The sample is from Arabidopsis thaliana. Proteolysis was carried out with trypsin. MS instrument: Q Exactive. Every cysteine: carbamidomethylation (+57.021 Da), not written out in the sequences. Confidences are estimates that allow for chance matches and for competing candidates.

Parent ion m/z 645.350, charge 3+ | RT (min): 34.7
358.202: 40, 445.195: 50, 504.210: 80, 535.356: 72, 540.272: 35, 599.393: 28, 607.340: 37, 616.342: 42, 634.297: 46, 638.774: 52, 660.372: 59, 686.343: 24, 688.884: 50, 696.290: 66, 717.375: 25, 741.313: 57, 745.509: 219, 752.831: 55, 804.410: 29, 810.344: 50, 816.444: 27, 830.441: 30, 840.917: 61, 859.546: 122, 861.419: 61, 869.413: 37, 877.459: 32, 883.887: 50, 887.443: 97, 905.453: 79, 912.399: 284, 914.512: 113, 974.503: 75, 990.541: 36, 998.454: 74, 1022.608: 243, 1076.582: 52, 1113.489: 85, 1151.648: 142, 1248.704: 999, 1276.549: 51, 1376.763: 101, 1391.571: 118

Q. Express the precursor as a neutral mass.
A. That works out to 1933.028 Da: (m/z − 1.00728) × 3.

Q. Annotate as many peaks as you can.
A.
y4: 535.356
y6: 745.509
y7: 859.546
y8: 1022.608
y9: 1151.648
y10: 1248.704
y11(2+): 660.372
y12: 1376.763
y12(2+): 688.884
b4: 445.195
b7: 686.343
y10-NH3(2+): 616.342
b5-H2O: 540.272
int(PEYN): 504.210
int(PIFLK): 599.393

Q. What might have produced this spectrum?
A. SLEDLGAPEYNPIFLKK
ID confidence: firm
Likely also present: IGFDLDYDEKDSSYNR, charge 3, m/z 646.29; its peaks: y7 869.413, y8 998.454, y9 1113.489, y10 1276.549, y11 1391.571